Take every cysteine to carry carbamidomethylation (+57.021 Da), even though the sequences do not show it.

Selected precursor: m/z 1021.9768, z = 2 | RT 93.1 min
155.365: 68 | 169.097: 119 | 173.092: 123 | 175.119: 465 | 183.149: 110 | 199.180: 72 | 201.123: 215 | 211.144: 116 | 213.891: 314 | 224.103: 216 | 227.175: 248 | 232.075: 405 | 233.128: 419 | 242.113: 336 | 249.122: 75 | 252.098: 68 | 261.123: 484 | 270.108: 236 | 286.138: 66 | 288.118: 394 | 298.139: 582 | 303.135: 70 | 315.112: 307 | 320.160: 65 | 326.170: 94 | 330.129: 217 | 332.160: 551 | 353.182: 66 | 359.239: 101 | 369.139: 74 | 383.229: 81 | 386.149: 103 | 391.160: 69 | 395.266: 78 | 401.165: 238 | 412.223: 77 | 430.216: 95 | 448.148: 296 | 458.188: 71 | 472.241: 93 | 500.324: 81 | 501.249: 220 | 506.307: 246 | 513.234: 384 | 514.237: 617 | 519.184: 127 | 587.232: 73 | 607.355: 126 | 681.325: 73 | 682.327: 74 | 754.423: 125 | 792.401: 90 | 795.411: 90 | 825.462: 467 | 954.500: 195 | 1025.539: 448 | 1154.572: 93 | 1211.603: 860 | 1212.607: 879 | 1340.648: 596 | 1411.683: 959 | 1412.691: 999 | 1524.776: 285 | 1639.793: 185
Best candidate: ACTADIAEGEAEAFTFAIR
How sure: firm
Modifications: only the fixed ones
Formula: C88H135N23O31S
Theoretical neutral mass: 2041.9415 Da
Precursor error: -1.2 ppm
Explained intensity: 58%
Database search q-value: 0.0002
From protein: Ran-specific GTPase-activating protein 1 (YRB1, P41920)
Residues: 159-177
Protein's organism: Saccharomyces cerevisiae
Peptide ends: one end was not made by the enzyme
Order not shown by the fragments: A1-C2, T3-A4, A17-I18
What each peak is: 175.119 (y1); 359.239 (y3); 506.307 (y4); 607.355 (y5); 754.423 (y6); 825.462 (y7); 954.500 (y8); 1025.539 (y9); 1154.572 (y10); 1211.603 (y11); 1340.648 (y12); 1411.683 (y13); 1524.776 (y14); 1639.793 (y15); 232.075 (b2); 519.184 (b5); 315.112 (b3-H2O); 386.149 (b4-H2O); 270.108 (internal-TAD-H2O); 288.118 (internal-TAD); 320.160 (internal-AFT); 330.129 (internal-EAE); 401.165 (internal-EAEA); 448.148 (internal-CTAD); 1212.607 (y11 13C); 1412.691 (y13 13C)

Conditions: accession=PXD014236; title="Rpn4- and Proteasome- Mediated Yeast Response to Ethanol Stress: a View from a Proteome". The origin of the sample is Saccharomyces cerevisiae. Recorded for this sample: medium: YPD. The peptides result from digestion with trypsin. Acquired on Q Exactive HF.